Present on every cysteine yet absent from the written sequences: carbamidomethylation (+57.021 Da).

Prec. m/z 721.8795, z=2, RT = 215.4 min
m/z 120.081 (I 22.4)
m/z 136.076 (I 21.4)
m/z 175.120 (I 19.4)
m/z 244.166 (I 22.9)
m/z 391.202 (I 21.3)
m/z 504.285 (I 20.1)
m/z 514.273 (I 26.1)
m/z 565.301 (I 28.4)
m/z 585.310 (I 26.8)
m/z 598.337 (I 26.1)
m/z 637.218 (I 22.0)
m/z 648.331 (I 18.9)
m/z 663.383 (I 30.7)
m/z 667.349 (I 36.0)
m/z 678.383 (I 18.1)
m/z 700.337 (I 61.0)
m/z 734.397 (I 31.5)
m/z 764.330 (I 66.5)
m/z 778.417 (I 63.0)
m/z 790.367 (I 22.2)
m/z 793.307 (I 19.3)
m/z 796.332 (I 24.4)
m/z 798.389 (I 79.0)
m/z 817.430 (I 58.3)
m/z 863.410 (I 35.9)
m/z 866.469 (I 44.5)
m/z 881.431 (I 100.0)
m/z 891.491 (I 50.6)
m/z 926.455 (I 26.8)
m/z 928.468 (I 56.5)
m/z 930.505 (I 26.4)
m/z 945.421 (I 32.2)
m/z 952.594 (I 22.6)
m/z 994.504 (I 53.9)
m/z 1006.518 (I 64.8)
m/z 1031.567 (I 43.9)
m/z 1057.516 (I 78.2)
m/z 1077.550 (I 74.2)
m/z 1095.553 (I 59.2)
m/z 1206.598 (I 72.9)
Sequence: GILTLM[Oxidation]MYLM[Oxidation]PK (90%)
Molecular formula: C65H111N13O17S3 | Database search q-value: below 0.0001 | Observed mass: 1441.744 Da | Order taken from the database: G1-L5, P11-K12
Matched peaks: 244.166 = y2 | 391.202 = y3 | 504.285 = y4 | 667.349 = y5 | 798.389 = y6 | 945.421 = y7 | 734.397 = y6-CH4SO | 881.431 = y7-CH4SO | 1095.553 = y9-CH4SO | 136.076 = imm. Y

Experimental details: Species listed for the study: Homo sapiens and Toxoplasma gondii RH. Protein cleavage by trypsin. The data come from Q Exactive HF.